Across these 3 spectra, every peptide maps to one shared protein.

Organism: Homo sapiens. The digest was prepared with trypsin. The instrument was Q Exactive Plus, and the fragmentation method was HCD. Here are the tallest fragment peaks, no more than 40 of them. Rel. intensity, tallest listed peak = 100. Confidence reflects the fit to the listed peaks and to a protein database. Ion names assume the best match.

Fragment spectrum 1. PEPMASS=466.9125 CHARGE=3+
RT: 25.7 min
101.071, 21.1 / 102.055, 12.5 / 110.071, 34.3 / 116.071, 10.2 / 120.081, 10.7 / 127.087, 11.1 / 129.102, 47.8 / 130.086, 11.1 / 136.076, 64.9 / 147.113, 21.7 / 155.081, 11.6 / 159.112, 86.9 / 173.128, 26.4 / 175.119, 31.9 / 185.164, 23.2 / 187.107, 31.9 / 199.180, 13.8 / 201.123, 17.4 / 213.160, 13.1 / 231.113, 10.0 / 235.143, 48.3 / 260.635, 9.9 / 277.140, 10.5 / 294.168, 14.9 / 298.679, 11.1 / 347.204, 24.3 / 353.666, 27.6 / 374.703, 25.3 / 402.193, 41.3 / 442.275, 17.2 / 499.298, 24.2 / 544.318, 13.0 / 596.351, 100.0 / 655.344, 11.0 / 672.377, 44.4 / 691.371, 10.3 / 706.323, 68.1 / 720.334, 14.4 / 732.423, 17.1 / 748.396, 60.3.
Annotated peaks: 175.12 is y1 +R, 442.28 is y4 +PLG, 499.30 is y5 +G, 596.35 is y6 +P, 298.68 is y6^2+, 347.20 is y7^2+ +P, 294.17 is b2 +HR, 260.64 is b4^2+ +PE, 706.32 is b6 +EG, 353.67 is b6^2+, 402.19 is b7^2+ +P, 277.14 is b2-NH3, 187.11 is b3-H2O^2+, 127.09 is int GP-CO, 155.08 is int GP, 102.06 is imm E, 110.07 is imm H
Possible peptides:
1) HRPEEGPPGPLGR (99%)

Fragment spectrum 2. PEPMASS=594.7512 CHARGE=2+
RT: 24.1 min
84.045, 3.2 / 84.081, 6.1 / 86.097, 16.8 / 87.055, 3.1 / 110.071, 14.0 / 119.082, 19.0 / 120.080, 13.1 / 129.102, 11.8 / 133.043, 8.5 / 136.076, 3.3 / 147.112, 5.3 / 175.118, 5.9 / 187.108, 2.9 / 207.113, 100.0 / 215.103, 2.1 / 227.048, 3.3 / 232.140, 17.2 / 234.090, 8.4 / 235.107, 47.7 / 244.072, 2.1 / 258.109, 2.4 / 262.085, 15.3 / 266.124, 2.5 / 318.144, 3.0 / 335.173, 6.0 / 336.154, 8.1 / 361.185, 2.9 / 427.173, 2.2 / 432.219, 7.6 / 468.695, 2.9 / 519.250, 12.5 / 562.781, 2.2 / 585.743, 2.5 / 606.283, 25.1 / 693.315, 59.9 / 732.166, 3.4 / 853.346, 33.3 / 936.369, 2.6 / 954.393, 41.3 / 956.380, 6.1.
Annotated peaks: 175.12 is y1 +R, 232.14 is y2 +G, 361.19 is y3 +E, 432.22 is y4 +A, 519.25 is y5 +S, 606.28 is y6 +S, 693.32 is y7 +S, 853.35 is y8 +C(cam), 427.17 is y8^2+, 954.39 is y9 +T, 235.11 is b2 +SF, 336.15 is b3 +T, 468.70 is y9-H2O^2+, 318.14 is b3-H2O, 207.11 is a2, 585.74 is p-H2O^2+, 234.09 is int TC(cam)-CO, 244.07 is int TC(cam)-H2O, 258.11 is int AEG, 262.09 is int TC(cam), 84.05 is imm E-H2O, 120.08 is imm F, 133.04 is imm C(cam)
Possible peptides:
1) SFTC(cam)SSSAEGR (99%)

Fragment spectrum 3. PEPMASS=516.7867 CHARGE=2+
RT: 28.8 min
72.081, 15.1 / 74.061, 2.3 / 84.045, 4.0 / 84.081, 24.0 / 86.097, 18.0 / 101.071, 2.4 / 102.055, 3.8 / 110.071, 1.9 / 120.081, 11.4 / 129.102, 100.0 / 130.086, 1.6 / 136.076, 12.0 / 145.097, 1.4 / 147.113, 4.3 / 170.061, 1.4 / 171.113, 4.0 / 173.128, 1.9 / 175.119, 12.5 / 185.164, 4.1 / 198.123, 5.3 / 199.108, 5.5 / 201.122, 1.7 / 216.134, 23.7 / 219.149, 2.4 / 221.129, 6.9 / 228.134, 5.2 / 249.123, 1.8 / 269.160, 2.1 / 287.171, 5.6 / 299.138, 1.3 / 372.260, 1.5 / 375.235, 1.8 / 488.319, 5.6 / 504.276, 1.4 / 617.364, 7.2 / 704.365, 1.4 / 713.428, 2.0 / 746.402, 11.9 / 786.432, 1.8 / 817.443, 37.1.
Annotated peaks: 175.12 is y1 +R, 375.24 is y3 +LS, 488.32 is y4 +L, 617.36 is y5 +E, 746.40 is y6 +E, 817.44 is y7 +A, 216.13 is b2 +SK, 287.17 is b3 +A, 198.12 is b2-H2O, 199.11 is b2-NH3, 269.16 is b3-H2O, 84.05 is imm E-H2O, 84.08 is imm K-NH3, 86.10 is imm L/I, 102.06 is imm E
Possible peptides:
1) SKAEELLSR (99%)

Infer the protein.
Phosphatidylinositol 3,4,5-trisphosphate 5-phosphatase 1 (INPP5D, Q92835).

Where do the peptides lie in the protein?
SKAEELLSR (13-21), SFTCSSSAEGR (1085-1095), HRPEEGPPGPLGR (1173-1185).

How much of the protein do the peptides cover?
The protein has 1189 residues and they cover 33 of them (3%).